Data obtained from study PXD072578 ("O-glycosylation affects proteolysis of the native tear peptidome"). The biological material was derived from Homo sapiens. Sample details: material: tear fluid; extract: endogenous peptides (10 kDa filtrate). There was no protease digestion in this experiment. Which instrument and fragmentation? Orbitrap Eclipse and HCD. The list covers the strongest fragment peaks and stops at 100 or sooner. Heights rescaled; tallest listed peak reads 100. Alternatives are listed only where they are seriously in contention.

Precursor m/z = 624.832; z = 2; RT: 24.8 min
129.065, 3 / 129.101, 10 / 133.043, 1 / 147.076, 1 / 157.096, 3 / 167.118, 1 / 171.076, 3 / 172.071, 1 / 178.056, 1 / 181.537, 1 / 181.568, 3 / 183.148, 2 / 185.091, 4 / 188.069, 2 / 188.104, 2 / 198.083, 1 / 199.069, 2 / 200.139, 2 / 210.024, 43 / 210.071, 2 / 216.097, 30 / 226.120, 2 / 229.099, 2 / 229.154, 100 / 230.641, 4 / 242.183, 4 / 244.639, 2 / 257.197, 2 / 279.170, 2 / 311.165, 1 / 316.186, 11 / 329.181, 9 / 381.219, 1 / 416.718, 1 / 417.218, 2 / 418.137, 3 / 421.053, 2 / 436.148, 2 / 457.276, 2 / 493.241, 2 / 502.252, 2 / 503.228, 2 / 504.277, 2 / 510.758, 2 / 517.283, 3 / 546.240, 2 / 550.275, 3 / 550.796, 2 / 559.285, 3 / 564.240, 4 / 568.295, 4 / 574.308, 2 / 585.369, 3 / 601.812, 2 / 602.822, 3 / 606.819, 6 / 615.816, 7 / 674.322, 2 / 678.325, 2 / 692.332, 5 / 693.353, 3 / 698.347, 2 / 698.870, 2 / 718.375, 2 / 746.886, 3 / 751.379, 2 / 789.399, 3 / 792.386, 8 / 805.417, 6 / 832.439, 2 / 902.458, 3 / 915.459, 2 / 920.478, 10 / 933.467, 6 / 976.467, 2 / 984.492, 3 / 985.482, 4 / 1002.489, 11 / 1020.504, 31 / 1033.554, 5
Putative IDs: {"TNLKKC(+57.02)STSPL": "almost certain"}
Modified residues: carbamidomethylation on C6
Elemental formula: C52H93N15O18S
Calculated monoisotopic mass: 1247.6544 Da
Matched intensity: 60%
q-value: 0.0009
Protein match: Lactotransferrin (LTF, P02788)
Organism: Homo sapiens
Observed mass: 1247.649 Da
Identified fragments:
- 133.04: imm. C(cam)
- 157.10: internal SP-CO
- 185.09: internal SP
- 188.10: a2
- 199.07: b2-NH3
- 216.10: b2
- 229.15: y2
- 242.18: internal LK
- 257.20: internal KK
- 311.17: b3-H2O
- 316.19: y3
- 329.18: b3
- 416.72: b7 2+
- 436.15: internal C(+57.02)STS
- 457.28: b4
- 502.25: b9-NH3 2+
- 510.76: b9 2+
- 517.28: y9 2+
- 550.28: b10-H2O 2+
- 559.29: b10 2+
- 574.31: y10 2+
- 585.37: b5
- 792.39: y7
- 832.44: b7
- 915.46: b8-H2O
- 920.48: y8
- 933.47: b8
- 1002.49: b9-H2O
- 1020.50: b9
- 1033.55: y9